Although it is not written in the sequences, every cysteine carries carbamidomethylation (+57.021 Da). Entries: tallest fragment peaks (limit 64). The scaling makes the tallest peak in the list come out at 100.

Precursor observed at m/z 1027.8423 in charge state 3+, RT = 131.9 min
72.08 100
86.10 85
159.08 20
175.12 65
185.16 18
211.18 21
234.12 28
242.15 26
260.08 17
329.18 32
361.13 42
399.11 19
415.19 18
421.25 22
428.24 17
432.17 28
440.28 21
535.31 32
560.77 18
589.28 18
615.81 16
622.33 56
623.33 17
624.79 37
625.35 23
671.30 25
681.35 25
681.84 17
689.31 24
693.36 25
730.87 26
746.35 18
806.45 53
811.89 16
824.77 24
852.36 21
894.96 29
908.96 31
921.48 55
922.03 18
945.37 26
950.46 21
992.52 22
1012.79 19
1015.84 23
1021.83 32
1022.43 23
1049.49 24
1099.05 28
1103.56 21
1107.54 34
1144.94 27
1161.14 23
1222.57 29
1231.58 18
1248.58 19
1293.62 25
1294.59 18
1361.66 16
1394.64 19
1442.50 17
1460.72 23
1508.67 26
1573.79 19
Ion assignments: 72.08 is V immonium; 86.10 is L/I immonium; 175.12 is y1+; 622.33 is y5+; 921.48 is y8+; 806.45 is y7+; 361.13 is b4+; 1107.54 is y10+; 1021.83 is p-H2O+++; 535.31 is y4+; 908.96 is y17-NH3++; 1222.57 is y11+; 432.17 is b5+; 1508.67 is y14+; 1293.62 is y12+; 671.30 is b8-H2O+; 693.36 is y6+; 689.31 is b8+; 1049.49 is b11+; 1460.72 is b16+; 992.52 is y9+; 421.25 is y3+; 159.08 is int. AS; 1573.79 is b17+; 1248.58 is b14+; 1394.64 is y13+; 1231.58 is b14-NH3+; 746.35 is y14-NH3++; 1361.66 is b15+
Candidates:
1. TSGDAGSIFNVAGALVLNTADDADLASNFVR | firm
Molecular formula: C132H209N37O48
Theoretical neutral mass: 3080.5051 Da
Precursor mass error: -0.0 ppm
Bond coverage: 20 of 30
Source protein: ABC-type iron(III) transport system,substrate-binding protein (sfuA, I3R5I9)
Location: 294-324
Taxon: Haloferax mediterranei
Observed mass: 3080.505 Da
Peptide ends: one end was not made by the enzyme
Order not fixed by the main ion series: T1-D4, G6-I8, F9-V11, A12-A14, F29-V30

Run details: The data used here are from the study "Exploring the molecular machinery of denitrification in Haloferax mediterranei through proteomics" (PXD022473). Origin (species): Haloferax mediterranei ATCC 33500. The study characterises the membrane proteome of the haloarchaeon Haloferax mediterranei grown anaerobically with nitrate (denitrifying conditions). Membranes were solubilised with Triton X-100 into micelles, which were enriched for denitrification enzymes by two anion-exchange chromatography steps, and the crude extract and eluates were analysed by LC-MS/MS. Sample conditions: strain: R-4 (ATCC 33500); material: membrane fraction (detergent micelles); genotype: wild type; treatment: anaerobic with 50 mM nitrate (denitrifying); time: 6 days anaerobic incubation; medium: 20% salt water with 0.5% yeast extract; extract: Triton X-100 solubilised membrane proteins; method: reversed-phase peptide LC, positive ESI QTOF, Auto MS/MS. Digestion: trypsin. Fragmentation = CID.